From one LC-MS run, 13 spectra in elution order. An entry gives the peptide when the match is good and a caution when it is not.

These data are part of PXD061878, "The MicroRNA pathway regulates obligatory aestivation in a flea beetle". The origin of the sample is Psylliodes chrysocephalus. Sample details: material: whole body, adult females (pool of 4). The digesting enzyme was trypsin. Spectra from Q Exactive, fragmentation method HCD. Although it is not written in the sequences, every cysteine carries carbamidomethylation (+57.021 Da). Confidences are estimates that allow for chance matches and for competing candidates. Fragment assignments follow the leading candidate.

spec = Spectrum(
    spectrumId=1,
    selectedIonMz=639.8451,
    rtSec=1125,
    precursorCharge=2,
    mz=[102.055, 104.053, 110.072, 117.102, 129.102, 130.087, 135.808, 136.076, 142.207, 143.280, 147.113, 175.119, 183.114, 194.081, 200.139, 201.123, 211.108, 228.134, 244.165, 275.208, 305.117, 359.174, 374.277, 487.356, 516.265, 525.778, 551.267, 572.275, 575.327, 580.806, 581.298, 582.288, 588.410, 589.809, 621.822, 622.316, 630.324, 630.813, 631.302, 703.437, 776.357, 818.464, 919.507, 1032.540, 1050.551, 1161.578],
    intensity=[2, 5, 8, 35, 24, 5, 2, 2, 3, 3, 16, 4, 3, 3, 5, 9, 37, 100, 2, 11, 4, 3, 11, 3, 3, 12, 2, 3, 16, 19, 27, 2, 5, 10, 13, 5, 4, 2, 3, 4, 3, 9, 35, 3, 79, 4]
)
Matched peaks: 228.134 = b2, 1050.551 = y9, 211.108 = b2-NH3, 919.507 = y8, 581.298 = y10-NH3^2+, 129.102 = y1-H2O, 580.806 = y10-H2O^2+, 147.113 = y1, 525.778 = y9^2+, 275.208 = y2, 374.277 = y3, 589.809 = y10^2+, 818.464 = y7, 104.053 = Imm-M, 200.139 = a2, 130.087 = y1-NH3, 588.410 = y5, 703.437 = y6, 1161.578 = y10-NH3, 359.174 = b3, 1032.540 = y9-H2O, 487.356 = y4
Top candidate: VQMTDDTIVKK isolated at M+1 (prob. 99%)
Modifications: none; Backbone bonds with an ion: 10 of 10

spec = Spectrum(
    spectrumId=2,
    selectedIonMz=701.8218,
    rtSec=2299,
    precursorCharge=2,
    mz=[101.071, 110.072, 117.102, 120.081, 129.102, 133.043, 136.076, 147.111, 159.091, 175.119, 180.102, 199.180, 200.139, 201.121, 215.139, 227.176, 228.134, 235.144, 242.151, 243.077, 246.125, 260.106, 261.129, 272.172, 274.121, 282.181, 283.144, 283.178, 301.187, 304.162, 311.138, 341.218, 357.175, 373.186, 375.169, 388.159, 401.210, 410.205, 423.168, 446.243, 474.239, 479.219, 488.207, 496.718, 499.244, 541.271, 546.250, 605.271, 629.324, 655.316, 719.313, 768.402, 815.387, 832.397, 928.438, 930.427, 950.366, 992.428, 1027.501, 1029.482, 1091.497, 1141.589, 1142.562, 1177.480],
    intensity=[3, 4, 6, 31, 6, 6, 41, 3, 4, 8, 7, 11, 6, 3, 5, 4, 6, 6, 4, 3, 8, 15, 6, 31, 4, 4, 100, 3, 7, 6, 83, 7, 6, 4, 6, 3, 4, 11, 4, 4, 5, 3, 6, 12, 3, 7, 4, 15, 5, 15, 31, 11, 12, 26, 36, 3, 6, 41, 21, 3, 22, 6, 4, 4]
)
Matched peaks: 283.144 = a2, 311.138 = b2, 992.428 = y8, 136.076 = Imm-Y, 272.172 = y2, 120.081 = Imm-F, 719.313 = y6, 832.397 = y7, 1091.497 = y9, 1027.501 = y9-CH4SO, 260.106 = int. VC, 655.316 = y6-CH4SO, 605.271 = y5, 496.718 = y8^2+, 768.402 = y7-CH4SO, 410.205 = b3, 175.119 = y1, 246.125 = int. CL-CO, 541.271 = y5-CH4SO, 200.139 = int. LN-CO, 133.043 = Imm-C(cam), 228.134 = int. LN, 488.207 = y8-NH3^2+, 274.121 = int. CL, 423.168 = int. YVC, 546.250 = y9^2+, 401.210 = y3
Top candidate: FYVCLNGM[Oxidation]EPR isolated at M+1 (prob. 99%)
Modifications: oxidation on M8; Backbone bonds with an ion: 8 of 10

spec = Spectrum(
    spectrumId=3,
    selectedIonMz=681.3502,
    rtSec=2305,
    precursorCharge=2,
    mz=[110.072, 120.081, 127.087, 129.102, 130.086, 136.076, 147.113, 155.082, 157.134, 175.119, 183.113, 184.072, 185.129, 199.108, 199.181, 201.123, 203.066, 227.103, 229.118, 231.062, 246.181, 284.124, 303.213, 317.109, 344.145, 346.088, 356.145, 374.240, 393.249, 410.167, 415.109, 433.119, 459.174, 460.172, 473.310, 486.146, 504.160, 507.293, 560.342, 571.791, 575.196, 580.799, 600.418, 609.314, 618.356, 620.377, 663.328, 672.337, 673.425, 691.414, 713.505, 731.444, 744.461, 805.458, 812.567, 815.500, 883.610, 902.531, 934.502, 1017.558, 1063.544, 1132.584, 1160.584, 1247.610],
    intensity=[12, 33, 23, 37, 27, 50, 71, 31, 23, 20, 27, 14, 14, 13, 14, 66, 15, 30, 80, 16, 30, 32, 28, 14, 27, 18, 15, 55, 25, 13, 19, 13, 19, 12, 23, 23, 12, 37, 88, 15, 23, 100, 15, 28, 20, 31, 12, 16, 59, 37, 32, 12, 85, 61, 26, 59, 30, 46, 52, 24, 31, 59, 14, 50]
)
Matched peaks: 560.342 = y6, 744.461 = y8, 229.118 = b2, 147.113 = y1, 201.123 = a2, 1132.584 = y12, 673.425 = y7, 815.500 = y9, 374.240 = y4, 1247.610 = y13, 902.531 = y10, 129.102 = y1-H2O, 344.145 = b3, 130.086 = y1-NH3, 1017.558 = y11, 473.310 = y5, 157.134 = int. AI-CO, 459.174 = b4, 346.088 = int. DDD, 231.062 = int. DD, 672.337 = precursor-NH3^2+, 203.066 = int. DS, 185.129 = int. AI, 433.119 = int. DDDS
Top candidate: IDDDSAAISVGGIK isolated at M+1 (prob. 99%)
Modifications: none; Backbone bonds with an ion: 11 of 13

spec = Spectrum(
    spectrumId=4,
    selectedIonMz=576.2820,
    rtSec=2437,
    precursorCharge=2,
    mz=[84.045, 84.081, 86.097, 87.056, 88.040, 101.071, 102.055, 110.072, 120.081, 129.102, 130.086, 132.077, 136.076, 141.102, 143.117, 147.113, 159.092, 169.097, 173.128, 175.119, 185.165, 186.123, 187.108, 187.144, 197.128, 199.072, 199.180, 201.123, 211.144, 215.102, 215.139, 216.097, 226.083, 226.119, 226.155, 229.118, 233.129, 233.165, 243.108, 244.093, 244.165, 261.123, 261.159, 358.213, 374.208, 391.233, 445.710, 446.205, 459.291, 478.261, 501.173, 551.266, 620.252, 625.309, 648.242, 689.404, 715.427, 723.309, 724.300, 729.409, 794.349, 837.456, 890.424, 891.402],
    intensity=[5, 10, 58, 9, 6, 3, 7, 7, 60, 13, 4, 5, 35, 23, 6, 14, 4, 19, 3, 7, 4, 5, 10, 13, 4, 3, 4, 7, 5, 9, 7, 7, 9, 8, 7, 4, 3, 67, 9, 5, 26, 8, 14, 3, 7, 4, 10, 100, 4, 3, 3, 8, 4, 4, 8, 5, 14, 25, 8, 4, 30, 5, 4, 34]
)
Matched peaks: 446.205 = y8^2+, 233.165 = a2, 120.081 = Imm-F, 86.097 = Imm-L/I, 891.402 = y8, 794.349 = y7, 244.165 = y2, 723.309 = y6, 141.102 = int. PA-CO, 169.097 = int. PA, 261.159 = b2, 147.113 = y1, 129.102 = y1-H2O, 84.081 = Imm-K-NH3, 551.266 = y4, 226.119 = int. PAG, 648.242 = int. PAGN[Deamidated]CF, 226.155 = y2-H2O, 374.208 = y3-NH3, 244.093 = int. AGN[Deamidated], 211.144 = int. LP, 130.086 = y1-NH3, 391.233 = y3, 501.173 = int. PAGN[Deamidated]C, 358.213 = b3
Top candidate: FLPAGN[Deamidated]CFPK (prob. 98%)
Modifications: deamidation on N6; Backbone bonds with an ion: 7 of 9

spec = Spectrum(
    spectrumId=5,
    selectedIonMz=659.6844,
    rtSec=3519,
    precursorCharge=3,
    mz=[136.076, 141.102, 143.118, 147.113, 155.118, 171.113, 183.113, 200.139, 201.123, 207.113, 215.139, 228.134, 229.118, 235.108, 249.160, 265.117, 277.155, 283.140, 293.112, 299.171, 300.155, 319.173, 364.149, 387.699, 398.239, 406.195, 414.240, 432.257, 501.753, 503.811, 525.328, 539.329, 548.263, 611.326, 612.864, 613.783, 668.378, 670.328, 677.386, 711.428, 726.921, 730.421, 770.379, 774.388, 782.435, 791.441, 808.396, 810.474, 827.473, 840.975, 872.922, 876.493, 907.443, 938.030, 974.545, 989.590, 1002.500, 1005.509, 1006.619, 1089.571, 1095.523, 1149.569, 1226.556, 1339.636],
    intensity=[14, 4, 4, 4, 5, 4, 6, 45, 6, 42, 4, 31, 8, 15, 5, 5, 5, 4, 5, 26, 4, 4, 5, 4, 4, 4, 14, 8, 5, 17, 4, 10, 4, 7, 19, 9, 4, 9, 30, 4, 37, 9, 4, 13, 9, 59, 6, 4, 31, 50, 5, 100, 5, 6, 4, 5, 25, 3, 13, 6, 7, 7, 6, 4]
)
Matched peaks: 827.473 = y8, 1002.500 = b10, 136.076 = Imm-Y, 414.240 = y8^2+, 774.388 = b8, 730.421 = y7, 432.257 = y4, 611.326 = b7, 1149.569 = b11, 1089.571 = y10, 501.753 = b10^2+, 319.173 = y3, 974.545 = y9, 387.699 = b8^2+
Top candidate: TGRPGAAYLDFPANILSGR isolated at M+1 (prob. 90%)
Modifications: none; Backbone bonds with an ion: 8 of 18

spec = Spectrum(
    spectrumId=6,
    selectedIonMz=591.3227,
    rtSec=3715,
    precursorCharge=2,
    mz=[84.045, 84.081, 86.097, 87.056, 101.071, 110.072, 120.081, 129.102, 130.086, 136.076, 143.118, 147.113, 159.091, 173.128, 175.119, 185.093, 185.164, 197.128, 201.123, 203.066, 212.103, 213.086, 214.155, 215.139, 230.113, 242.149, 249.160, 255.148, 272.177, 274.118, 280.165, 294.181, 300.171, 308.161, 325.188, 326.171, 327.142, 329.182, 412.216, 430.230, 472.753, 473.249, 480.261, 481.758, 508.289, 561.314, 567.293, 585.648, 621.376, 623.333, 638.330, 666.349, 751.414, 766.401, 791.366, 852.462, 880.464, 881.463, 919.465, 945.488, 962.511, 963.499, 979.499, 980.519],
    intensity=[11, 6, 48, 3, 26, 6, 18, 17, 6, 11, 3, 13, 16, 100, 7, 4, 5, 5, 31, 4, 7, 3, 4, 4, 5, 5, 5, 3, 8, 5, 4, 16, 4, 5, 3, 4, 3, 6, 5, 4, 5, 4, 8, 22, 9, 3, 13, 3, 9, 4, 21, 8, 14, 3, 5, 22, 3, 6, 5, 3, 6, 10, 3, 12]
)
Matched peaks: 173.128 = a2, 86.097 = Imm-L/I, 201.123 = b2, 101.071 = Imm-Q, 852.462 = y7, 481.758 = y8-H2O^2+, 638.330 = y5, 120.081 = Imm-F, 129.102 = y1-H2O, 294.181 = y2, 159.091 = Imm-W, 751.414 = y6, 567.293 = y4, 147.113 = y1, 980.519 = y8, 84.045 = Imm-Q-NH3, 963.499 = y8-NH3, 480.261 = y3, 212.103 = int. QT-H2O, 84.081 = Imm-K-NH3, 130.086 = y1-NH3, 962.511 = y8-H2O, 329.182 = b3, 412.216 = b4-H2O, 230.113 = int. QT, 197.128 = int. TL-H2O, 242.149 = int. LQ, 274.118 = int. SW, 214.155 = int. LQ-CO, 215.139 = int. TL, 430.230 = b4
Top candidate: SLQTLASWFK isolated at M+1 (prob. 99%)
Modifications: none; Backbone bonds with an ion: 8 of 9

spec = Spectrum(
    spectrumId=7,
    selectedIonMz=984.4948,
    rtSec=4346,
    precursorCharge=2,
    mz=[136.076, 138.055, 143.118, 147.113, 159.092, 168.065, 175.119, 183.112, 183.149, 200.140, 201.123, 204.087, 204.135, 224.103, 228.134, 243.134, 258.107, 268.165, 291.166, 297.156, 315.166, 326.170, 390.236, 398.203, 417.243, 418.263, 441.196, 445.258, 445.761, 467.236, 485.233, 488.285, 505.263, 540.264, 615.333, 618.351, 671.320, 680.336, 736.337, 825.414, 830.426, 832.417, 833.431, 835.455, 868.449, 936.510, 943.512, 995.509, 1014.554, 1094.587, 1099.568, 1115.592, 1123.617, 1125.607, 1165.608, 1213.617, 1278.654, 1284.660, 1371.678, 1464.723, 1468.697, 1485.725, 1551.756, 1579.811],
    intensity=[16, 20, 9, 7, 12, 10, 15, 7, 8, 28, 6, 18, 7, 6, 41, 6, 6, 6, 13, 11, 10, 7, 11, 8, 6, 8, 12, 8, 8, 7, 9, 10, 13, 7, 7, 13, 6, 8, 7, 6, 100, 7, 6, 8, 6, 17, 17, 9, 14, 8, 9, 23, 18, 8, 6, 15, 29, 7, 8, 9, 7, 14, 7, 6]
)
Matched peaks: 830.426 = y8, 228.134 = b2, 1278.654 = y12, 200.140 = a2, 1115.592 = y11, 943.512 = y9, 136.076 = Imm-Y, 1014.554 = y10, 291.166 = y3, 618.351 = y6, 505.263 = y5, 159.092 = Imm-W, 441.196 = int. PDID, 390.236 = y4, 297.156 = b3-H2O, 315.166 = b3, 485.233 = b5-H2O, 1464.723 = y13, 398.203 = b4-H2O, 540.264 = int. PDIDV, 147.113 = y1, 326.170 = int. IPD, 204.135 = y2, 1551.756 = y14, 183.112 = int. LS-H2O, 671.320 = b6-H2O, 201.123 = int. LS
Top candidate: NLSTSWYTAIPDIDVSGK isolated at M+1 (prob. 99%)
Modifications: none; Backbone bonds with an ion: 15 of 17

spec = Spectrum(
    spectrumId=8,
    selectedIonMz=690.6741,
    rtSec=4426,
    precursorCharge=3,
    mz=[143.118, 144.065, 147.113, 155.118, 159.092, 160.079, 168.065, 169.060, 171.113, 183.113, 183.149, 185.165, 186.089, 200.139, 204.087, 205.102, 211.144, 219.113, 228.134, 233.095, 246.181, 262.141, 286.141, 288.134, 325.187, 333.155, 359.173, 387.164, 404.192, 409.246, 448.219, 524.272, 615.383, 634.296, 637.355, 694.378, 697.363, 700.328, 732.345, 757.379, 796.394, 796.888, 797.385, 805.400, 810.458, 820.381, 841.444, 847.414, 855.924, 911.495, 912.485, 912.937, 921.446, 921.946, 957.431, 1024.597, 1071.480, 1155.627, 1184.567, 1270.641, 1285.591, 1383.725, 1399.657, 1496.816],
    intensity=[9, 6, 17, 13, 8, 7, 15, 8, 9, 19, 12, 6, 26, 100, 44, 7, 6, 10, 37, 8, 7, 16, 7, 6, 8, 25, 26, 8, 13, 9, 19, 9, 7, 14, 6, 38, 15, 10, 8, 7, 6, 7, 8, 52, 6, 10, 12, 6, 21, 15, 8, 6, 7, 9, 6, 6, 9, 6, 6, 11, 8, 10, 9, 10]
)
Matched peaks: 200.139 = a2, 805.400 = y12^2+, 228.134 = b2, 359.173 = b3, 855.924 = y13^2+, 448.219 = y3, 147.113 = y1, 262.141 = y2, 634.296 = y4, 183.149 = int. PL-CO, 700.328 = y10^2+, 820.381 = y5, 921.946 = y14^2+ M+1, 1071.480 = y7, 1399.657 = y10, 233.095 = int. MT, 797.385 = y12-NH3^2+ M+1, 159.092 = Imm-W, 325.187 = int. PLN, 921.446 = y14^2+, 205.102 = int. MT-CO, 796.888 = y12-NH3^2+, 211.144 = int. PL, 912.937 = y14-NH3^2+, 957.431 = y6, 796.394 = y12-H2O^2+, 1184.567 = y8, 847.414 = y13-NH3^2+
Top candidate: NLMTPLNTLNHWWWDK isolated at M+1 (prob. 99%)
Modifications: none; Backbone bonds with an ion: 12 of 15

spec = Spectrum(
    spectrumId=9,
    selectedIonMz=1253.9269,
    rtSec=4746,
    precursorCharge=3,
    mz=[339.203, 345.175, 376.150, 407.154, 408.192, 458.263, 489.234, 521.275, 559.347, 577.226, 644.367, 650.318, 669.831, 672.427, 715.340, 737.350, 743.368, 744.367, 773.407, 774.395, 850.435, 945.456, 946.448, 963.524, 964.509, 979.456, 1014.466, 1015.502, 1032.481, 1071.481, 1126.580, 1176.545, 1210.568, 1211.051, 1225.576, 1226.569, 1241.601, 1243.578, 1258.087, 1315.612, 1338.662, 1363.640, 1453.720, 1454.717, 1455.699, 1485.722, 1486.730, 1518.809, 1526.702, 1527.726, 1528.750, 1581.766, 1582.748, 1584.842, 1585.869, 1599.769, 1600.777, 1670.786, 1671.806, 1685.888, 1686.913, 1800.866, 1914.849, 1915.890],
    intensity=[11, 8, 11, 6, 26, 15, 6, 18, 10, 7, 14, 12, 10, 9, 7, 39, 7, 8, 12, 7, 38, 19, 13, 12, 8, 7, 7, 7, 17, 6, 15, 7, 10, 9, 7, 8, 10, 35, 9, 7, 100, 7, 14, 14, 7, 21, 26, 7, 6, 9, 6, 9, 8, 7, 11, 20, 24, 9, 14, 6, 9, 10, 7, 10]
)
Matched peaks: 1338.662 = y11, 737.350 = y6, 850.435 = y7, 1243.578 = b12, 1486.730 = y12 M+1, 408.192 = y3, 1600.777 = y13 M+1, 1485.722 = y12, 1599.769 = y13, 945.456 = b9, 521.275 = y4, 1032.481 = b10, 458.263 = b4, 1126.580 = y9, 1454.717 = b14 M+1, 1453.720 = b14, 644.367 = b6, 963.524 = y8, 773.407 = b7, 650.318 = y5, 376.150 = int. PDY, 339.203 = int. PIQ, 1241.601 = y10, 669.831 = y11^2+, 1581.766 = b15, 1670.786 = y14, 1582.748 = y13-NH3, 1226.569 = b12-NH3, 345.175 = b3, 1914.849 = y16, 1225.576 = b12-H2O, 1014.466 = b10-H2O, 743.368 = y12^2+, 715.340 = int. PIQNFD, 979.456 = b18^2+, 489.234 = int. PDYI
Top candidate: SKEISVEGDSPNPIQNFDEANFPDYILSEICTK isolated at M+3 (prob. 40%) or SKEISVEGDSPNPIQNFDEAN[Deamidated]FPDYILSEICTK isolated at M+2 (prob. 35%) or SKEISVEGDSPNPIQN[Deamidated]FDEANFPDYILSEICTK isolated at M+2 (prob. 15%)
Deamidation and a 13C precursor both add about 1 Da.

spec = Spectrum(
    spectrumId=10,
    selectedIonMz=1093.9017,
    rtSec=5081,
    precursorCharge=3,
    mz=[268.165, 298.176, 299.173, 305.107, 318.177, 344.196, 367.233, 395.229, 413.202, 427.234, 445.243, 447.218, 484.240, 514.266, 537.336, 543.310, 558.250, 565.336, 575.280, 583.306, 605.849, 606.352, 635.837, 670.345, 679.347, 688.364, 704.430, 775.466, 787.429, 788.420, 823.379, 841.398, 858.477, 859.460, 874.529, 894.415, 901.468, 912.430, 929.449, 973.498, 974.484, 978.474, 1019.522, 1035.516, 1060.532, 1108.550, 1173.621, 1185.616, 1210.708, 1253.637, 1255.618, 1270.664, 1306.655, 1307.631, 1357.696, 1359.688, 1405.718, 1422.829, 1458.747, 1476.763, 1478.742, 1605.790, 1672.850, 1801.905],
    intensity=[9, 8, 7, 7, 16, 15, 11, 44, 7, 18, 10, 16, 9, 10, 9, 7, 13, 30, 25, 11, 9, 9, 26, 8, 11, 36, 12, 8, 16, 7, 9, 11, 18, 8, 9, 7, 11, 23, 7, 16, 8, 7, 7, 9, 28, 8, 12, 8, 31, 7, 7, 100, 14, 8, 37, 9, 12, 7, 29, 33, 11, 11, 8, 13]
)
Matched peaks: 1270.664 = y12, 395.229 = int. IPSP, 1357.696 = y13, 688.364 = y6, 1476.763 = b15, 565.336 = b6, 1458.747 = y14, 1060.532 = y10, 635.837 = y12^2+, 575.280 = y5, 858.477 = y8, 787.429 = y7, 318.177 = y3, 973.498 = y9, 447.218 = y4, 344.196 = int. PVF, 1801.905 = y17, 558.250 = y5-NH3, 1173.621 = y11, 1405.718 = b14, 901.468 = y17^2+, 679.347 = y13^2+, 583.306 = int. PLSDAV, 1605.790 = y15, 445.243 = int. PVFT, 537.336 = a6, 874.529 = b9, 484.240 = int. PLSDA, 268.165 = b3, 298.176 = int. IPS, 1672.850 = b17, 670.345 = y6-H2O, 775.466 = b8, 1253.637 = y12-NH3, 413.202 = int. PLSD
Top candidate: GIPSPIPIVEDASEAPVFTSPLSDAVIQEGNK isolated at M+2 (prob. 99%)
Modifications: none; Backbone bonds with an ion: 19 of 31

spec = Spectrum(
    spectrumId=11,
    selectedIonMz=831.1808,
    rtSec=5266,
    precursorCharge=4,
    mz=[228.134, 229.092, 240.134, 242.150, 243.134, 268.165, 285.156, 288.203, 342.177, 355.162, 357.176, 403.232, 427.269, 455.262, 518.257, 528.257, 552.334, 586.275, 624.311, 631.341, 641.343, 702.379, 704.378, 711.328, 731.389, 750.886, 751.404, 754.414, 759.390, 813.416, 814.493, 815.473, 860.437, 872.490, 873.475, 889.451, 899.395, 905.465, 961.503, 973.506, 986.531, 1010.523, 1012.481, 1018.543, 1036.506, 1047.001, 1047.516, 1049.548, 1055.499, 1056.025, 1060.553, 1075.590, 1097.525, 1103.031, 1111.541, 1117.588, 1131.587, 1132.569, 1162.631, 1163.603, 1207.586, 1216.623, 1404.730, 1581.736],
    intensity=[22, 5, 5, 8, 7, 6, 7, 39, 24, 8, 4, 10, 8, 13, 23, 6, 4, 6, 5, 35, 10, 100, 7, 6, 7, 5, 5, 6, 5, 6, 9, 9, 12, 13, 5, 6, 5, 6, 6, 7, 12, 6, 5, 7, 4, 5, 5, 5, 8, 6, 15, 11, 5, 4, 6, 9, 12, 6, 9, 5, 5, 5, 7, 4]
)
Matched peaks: 702.379 = y6, 288.203 = y2, 631.341 = y5, 342.177 = b3, 518.257 = y4, 228.134 = b2, 455.262 = b4, 872.490 = y8, 986.531 = y9, 403.232 = y3, 641.343 = b5, 815.473 = y7, 242.150 = int. LQ, 427.269 = a4, 285.156 = int. LNG, 1056.025 = y18^2+, 1111.541 = b18^2+, 528.257 = int. NNLW, 754.414 = b6, 1047.516 = y18-NH3^2+, 624.311 = b5-NH3, 229.092 = int. NN, 1097.525 = b9, 1103.031 = b18-NH3^2+
Top candidate: INNLWLDNNLLQEFHEDLLNGIAIDDLR isolated at M+1 (prob. 95%)
Modifications: none; Backbone bonds with an ion: 16 of 27

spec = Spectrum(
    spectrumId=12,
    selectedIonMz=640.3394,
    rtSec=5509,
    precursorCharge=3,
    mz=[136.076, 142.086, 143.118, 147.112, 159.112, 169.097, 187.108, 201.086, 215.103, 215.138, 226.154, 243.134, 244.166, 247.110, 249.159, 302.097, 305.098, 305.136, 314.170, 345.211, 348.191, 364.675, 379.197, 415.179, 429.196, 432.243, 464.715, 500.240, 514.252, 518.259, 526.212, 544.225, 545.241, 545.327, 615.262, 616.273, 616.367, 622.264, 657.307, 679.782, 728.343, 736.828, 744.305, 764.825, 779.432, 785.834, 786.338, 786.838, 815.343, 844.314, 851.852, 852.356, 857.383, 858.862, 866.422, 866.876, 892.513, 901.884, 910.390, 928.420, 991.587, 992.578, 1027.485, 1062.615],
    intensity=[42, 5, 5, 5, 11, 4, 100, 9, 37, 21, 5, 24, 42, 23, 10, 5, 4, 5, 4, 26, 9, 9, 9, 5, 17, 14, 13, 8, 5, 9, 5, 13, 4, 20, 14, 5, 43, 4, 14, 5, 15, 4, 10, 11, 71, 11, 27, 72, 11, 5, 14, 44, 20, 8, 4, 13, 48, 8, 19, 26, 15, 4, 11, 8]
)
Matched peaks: 779.432 = y7, 892.513 = y8, 616.367 = y6, 244.166 = y2, 136.076 = Imm-Y, 345.211 = y3, 928.420 = b9, 243.134 = b2, 215.138 = a2, 857.383 = b8, 545.327 = y5, 429.196 = b4, 991.587 = y9, 728.343 = b7, 657.307 = b6, 432.243 = y4, 544.225 = b5, 1027.485 = b10, 348.191 = int. LYA, 201.086 = int. EA, 1062.615 = y10, 147.112 = y1, 526.212 = b5-H2O, 415.179 = int. ADDI, 302.097 = int. ADD, 226.154 = y2-H2O, 314.170 = b3
Top candidate: LEADDIAEAVLYALSTPK (prob. 99%)
Modifications: none; Backbone bonds with an ion: 16 of 17

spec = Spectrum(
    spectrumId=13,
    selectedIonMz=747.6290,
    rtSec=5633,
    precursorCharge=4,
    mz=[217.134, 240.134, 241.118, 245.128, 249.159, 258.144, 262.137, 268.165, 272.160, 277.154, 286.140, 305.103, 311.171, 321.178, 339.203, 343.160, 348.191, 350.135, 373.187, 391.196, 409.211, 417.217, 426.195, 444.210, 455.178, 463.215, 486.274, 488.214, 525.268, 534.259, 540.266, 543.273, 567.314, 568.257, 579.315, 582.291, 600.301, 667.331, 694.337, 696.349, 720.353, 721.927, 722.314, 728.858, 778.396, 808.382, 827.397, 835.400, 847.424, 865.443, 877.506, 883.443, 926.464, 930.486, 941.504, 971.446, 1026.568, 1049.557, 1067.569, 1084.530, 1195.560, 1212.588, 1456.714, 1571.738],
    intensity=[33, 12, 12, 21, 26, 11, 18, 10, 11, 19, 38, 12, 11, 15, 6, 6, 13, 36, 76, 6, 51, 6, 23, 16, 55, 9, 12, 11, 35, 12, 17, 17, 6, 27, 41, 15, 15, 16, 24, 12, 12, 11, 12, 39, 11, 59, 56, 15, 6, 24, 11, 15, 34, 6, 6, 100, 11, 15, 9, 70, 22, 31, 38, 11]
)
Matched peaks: 971.446 = y8, 373.187 = int. PFQ, 1084.530 = y9, 808.382 = y7, 409.211 = y3, 579.315 = y5, 728.858 = y12^2+, 1456.714 = y12, 286.140 = b3, 350.135 = int. YAD, 525.268 = b6-H2O, 217.134 = int. PF-CO, 1212.588 = y10, 249.159 = int. IY-CO, 694.337 = y6, 865.443 = b10-H2O, 426.195 = b5-H2O, 1195.560 = y10-NH3, 245.128 = int. PF, 277.154 = int. IY, 262.137 = y2, 543.273 = b6, 444.210 = b5, 600.301 = b7, 1049.557 = b12-H2O, 883.443 = b10, 582.291 = b7-H2O, 348.191 = int. AIY, 534.259 = y9-NH3^2+, 486.274 = int. PFQL, 720.353 = y12-NH3^2+, 778.396 = b9-H2O, 272.160 = int. SIA, 488.214 = int. DPFQ, 258.144 = a3, 1571.738 = y13, 1067.569 = b12, 463.215 = int. IYAD, 343.160 = b4, 391.196 = y3-H2O
Top candidate: DAVGTVGPVSIAIYADPFQLYNDGIFDK isolated at M+2 (prob. 99%)
Modifications: none; Backbone bonds with an ion: 17 of 27